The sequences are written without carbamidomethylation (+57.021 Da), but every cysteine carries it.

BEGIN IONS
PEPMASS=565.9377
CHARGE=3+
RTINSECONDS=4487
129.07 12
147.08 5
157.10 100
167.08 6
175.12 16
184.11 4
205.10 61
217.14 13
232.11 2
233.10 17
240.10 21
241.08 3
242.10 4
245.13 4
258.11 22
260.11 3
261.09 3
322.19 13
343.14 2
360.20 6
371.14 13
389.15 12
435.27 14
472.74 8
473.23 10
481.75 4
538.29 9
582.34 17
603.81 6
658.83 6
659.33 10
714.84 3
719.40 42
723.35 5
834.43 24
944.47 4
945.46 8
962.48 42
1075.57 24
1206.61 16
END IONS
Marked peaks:
175.12 → y1
322.19 → y2
435.27 → y3
582.34 → y4
719.40 → y5
360.20 → y5++
834.43 → y6
962.48 → y7
481.75 → y7++
1075.57 → y8
538.29 → y8++
1206.61 → y9
603.81 → y9++
233.10 → b2
944.47 → y7-H2O
945.46 → y7-NH3
472.74 → y7-H2O++
473.23 → y7-NH3++
658.83 → y10-H2O++
659.33 → y10-NH3++
723.35 → y11-H2O++
205.10 → a2
217.14 → int MI-CO
232.11 → int QM-CO
240.10 → int EQ-H2O
245.13 → int MI
258.11 → int EQ
260.11 → int QM
261.09 → int ME
371.14 → int MEQ-H2O
389.15 → int MEQ
Interpretation: TMEQMIQDHFLFR
Confidence in the match: very strong, 99%
Chemical formula: C75H114N20O21S2; Explained intensity: 77%; Bond coverage: 10 of 12; Organism: Dreissena polymorpha

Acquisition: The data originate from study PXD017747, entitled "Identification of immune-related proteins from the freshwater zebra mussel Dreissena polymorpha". Derived from Dreissena polymorpha. Digestion of the proteins employed trypsin. Tandem mass spectra were obtained on Q Exactive HF.